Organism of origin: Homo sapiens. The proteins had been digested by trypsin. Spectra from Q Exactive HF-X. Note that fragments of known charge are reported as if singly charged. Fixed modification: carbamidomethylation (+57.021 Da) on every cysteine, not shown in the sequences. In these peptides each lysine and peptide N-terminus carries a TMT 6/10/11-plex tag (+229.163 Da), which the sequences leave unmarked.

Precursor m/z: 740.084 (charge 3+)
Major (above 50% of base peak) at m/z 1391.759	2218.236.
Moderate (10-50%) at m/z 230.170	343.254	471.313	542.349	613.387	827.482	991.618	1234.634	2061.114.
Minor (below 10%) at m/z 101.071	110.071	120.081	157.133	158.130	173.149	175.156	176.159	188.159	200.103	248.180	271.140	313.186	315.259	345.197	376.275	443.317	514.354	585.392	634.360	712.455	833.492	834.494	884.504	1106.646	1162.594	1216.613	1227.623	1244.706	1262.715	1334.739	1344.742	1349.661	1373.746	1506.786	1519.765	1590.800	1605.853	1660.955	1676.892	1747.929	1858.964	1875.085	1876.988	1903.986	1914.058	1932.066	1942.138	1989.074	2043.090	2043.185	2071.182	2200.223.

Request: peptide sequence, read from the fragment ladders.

For precursor m/z 740.084 and charge 3+: neutral mass 2217.230 Da.

y ions, from the C-terminus, starting at water plus a proton (19.018):
y(n) 634.360: +615.342 = residues not identified by this step
y(n) 991.618: +357.258 = K(+229.16)
y(n) 1106.646: +115.028 = D
y(n) 1334.739: +228.093 = a gap (could be D + L/I, or E + V, or M + P, or N + N, in either order)
y(n) 1391.759: +57.020 = G
y(n) 1506.786: +115.027 = D
y(n) 1605.853: +99.067 = V
y(n) 1676.892: +71.039 = A
y(n) 1747.929: +71.037 = A
From the final y ion to the full peptide (MH+): 470.31 = a gap (could be L/I + Q, after taking off the terminal +229.16, in either order)

b ladder from the N-terminus, baseline proton = 1.007:
b1 343.254: +342.247 = L/I with the terminal +229.16
b2 471.313: +128.059 = Q
b3 542.349: +71.036 = A
b4 613.387: +71.038 = A
b5 712.455: +99.068 = V
b6 827.482: +115.027 = D
b7 884.504: +57.022 = G
b(n) 1227.623: +343.119 = residues not identified by this step
b(n) 1942.138: +714.515 = maybe K(+229.16) + K(+229.16)
b(n) 2071.182: +129.044 = E
What remains between the final b ion and the whole peptide (MH+, less water)? 129.04 = E

Across the two ladders, b 1942.138 to the complement of y 634.360: 357.25 = K(+229.16)

The steps fix LQAAVDG<gap 228.093>DKKEE, where a mass stands for residues that they leave open. L = Leu or Ile.

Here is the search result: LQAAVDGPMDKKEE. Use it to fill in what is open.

228.093: PM, 228.093 by calculation
The whole peptide comes to 2217.228 Da, against 2217.230 measured.

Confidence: high, 99%
Fragment assignments: prec+ (2218.236) | y8+ (1391.759) | intact tag (230.170) | y4+ (991.618) | b6+ (827.482) | b1+ (343.254) | b2+ (471.313) | b4+ (613.387) | b3+ (542.349) | a1+ (315.259) | y9+ (1506.786) | b5+ (712.455) | y12+ (1747.929) | y7+ (1334.739) | b10+ (1227.623) | y5+ (1106.646) | y11+ (1676.892) | b7+ (884.504) | y3+ (634.360) | b13+ (2071.182) | y10+ (1605.853) | y13-NH3+ (1858.964) | b12+ (1942.138) | a3+ (514.354) | a13+ (2043.185) | a2+ (443.317) | immonium Q (101.071) | y8-H2O+ (1373.746) | int. QAA (271.140) | a4+ (585.392) | int. QA (200.103)